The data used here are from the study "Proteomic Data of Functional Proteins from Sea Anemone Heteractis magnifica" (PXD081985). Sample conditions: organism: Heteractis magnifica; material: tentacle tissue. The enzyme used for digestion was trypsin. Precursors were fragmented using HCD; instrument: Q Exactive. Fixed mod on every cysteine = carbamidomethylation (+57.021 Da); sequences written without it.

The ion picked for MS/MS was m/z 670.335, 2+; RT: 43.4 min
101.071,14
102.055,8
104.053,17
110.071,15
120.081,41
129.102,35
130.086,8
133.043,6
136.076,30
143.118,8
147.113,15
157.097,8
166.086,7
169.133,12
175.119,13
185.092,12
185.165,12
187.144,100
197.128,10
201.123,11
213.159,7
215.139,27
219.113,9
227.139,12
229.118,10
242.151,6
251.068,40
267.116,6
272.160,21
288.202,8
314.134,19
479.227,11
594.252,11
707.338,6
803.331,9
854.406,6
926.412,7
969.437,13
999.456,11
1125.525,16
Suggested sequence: TLGVDFIDCATK (near certain)
Intensity explained: 56%
Bonds covered: 8 of 11
Precursor neutral mass: 1338.655 Da
Order not fixed by the main ion series: T1-L2, C9-T11
Fragment matches: a2 at 187.144; Imm-F at 120.081; y1-18 at 129.102; b2 at 215.139; b3 at 272.160; y10 at 1125.525; y1 at 147.113; y8 at 969.437; ID-28 internal at 201.123; y4 at 479.227; y5 at 594.252; ID internal at 229.118; b2-18 at 197.128; GV internal at 157.097; y1-17 at 130.086; y7 at 854.406; Imm-C(cam) at 133.043; y6 at 707.338